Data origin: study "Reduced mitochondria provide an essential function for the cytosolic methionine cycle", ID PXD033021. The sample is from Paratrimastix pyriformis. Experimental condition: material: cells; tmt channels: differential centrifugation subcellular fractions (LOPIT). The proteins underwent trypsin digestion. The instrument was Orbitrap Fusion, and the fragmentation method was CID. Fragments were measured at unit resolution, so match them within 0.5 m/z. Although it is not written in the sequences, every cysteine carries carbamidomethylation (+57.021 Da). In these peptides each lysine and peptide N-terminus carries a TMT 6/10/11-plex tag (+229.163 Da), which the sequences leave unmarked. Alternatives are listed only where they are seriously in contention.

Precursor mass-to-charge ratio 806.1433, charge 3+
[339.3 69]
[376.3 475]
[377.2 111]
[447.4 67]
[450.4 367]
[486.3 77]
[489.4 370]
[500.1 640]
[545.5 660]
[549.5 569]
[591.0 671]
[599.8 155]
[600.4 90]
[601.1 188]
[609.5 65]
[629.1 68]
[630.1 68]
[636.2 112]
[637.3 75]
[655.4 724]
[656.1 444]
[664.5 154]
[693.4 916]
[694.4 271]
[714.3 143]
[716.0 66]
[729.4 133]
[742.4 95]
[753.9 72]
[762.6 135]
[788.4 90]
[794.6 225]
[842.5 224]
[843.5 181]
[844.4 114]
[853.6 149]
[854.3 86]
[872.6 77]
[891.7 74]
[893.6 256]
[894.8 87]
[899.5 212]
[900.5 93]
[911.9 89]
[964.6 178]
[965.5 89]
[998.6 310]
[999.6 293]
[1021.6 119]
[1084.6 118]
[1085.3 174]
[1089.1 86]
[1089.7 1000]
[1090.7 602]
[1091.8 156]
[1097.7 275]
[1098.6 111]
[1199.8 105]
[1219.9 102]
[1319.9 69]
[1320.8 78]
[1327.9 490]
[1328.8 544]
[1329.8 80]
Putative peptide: N[Deamidated]GTLLIGVVTEPVSLGM[Oxidation]IK
Certainty: good
Chemical formula: C103[13C]8H192N22[15N]2O32S | Calculated mass: 2415.4064 Da | Error: +0.7 ppm | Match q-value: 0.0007
Annotated peaks:
mz,ion
1089.7,y8
693.4,y4
655.4,b11-H2O++
591.0,b10-H2O++
545.5,y8++
500.1,b8++
1090.7,y8 M+1
549.5,b9++
1327.9,b11
376.3,y1
489.4,y2
450.4,b7++
998.6,b8
1097.7,b9
694.4,y4 M+1
893.6,y6
842.5,b6
899.5,b7
964.6,b17++
599.8,b10++
664.5,b11++
853.6,b15-H2O++
762.6,b13++
729.4,b5
1098.6,b9 M+1
377.2,y1 M+1
900.5,b7 M+1
788.4,y5-H2O or y13++
894.8,y6 M+1
486.3,b3-NH3
1319.9,y10
447.4,y6++